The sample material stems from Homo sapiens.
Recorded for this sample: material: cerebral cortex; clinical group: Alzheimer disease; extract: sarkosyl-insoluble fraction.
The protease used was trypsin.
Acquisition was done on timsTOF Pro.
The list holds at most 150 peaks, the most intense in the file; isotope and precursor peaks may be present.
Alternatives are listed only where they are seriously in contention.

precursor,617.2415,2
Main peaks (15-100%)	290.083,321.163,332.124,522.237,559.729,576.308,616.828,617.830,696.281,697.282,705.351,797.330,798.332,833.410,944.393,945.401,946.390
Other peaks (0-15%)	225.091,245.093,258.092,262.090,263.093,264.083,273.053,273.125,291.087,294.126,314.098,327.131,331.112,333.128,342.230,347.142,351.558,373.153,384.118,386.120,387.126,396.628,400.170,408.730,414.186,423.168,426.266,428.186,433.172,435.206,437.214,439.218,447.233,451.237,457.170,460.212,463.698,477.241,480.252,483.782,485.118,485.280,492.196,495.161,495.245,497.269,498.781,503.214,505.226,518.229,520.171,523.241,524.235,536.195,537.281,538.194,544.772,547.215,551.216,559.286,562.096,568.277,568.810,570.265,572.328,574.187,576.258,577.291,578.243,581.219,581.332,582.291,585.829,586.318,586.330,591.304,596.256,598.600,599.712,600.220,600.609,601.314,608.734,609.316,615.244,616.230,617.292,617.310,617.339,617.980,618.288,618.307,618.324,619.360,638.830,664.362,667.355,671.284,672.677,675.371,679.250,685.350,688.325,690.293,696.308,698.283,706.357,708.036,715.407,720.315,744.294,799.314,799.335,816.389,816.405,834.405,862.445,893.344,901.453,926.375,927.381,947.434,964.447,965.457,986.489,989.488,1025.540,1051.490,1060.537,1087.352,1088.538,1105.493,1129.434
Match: DC[Propionamide]FTC[Propionamide]SNC[Propionamide]K
Probability correct: 0.99
PTMs: propionamide on C2, propionamide on C5 and propionamide on C8 | Chemical formula: C48H76N14O18S3 | Monoisotopic mass: 1232.4624 Da | Precursor error: +4.9 ppm | Explained intensity: 44% | Bonds covered: 8 of 8 | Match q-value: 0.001 | Protein: Four and a half LIM domains protein 1 (FHL1, Q13642) | Species: Homo sapiens | Order not fixed by the main ion series: none
Ions assigned: 797.330 y6, 944.393 y7, 696.281 y5, 945.401 y7 M+1, 798.332 y6 M+1, 697.282 y5 M+1, 522.237 y4, 290.083 b2, 321.163 y2, 559.729 y8++, 538.194 b4, 523.241 y4 M+1, 423.168 int. C[Propionamide]FT, 262.090 a2, 799.335 y6 M+2, 679.250 y5-NH3, 435.206 y3, 463.698 y7-H2O++, 551.216 y8-NH3++, 926.375 y7-H2O, 1087.352 b8, 927.381 y7-H2O M+1, 698.283 y5 M+2, 608.734 prec-NH3++, 291.087 b2 M+1